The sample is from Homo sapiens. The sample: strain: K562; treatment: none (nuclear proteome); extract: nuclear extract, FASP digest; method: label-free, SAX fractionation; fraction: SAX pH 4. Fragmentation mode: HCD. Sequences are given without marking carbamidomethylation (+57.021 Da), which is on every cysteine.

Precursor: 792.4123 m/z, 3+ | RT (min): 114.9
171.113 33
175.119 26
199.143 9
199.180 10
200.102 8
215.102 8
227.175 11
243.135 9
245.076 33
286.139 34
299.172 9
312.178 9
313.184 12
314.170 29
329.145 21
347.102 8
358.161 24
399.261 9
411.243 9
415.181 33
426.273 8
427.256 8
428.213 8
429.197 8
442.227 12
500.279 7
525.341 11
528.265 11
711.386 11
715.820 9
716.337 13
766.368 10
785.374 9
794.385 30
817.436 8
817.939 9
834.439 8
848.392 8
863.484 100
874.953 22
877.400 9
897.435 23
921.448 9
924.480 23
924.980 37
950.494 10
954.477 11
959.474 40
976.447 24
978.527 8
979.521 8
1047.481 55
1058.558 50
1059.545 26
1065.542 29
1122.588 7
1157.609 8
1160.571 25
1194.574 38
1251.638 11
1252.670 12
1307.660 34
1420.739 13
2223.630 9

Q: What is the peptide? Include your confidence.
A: AVDEIVDGGVILESDPQQVVHR
Estimated probability: 0.99

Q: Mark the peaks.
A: y1 at 175.119, y2 at 312.178, y3 at 411.243, y7 at 863.484, y9 at 1065.542, y10 at 1194.574, y11 at 1307.660, y12 at 1420.739, y15 2+ at 817.436, y16 2+ at 874.953, y17 2+ at 924.480, b2 at 171.113, b3 at 286.139, b4 at 415.181, b5 at 528.265, internal-VDGG at 329.145, internal-DEI at 358.161, y15 2+ 13C at 817.939, y17 2+ 13C at 924.980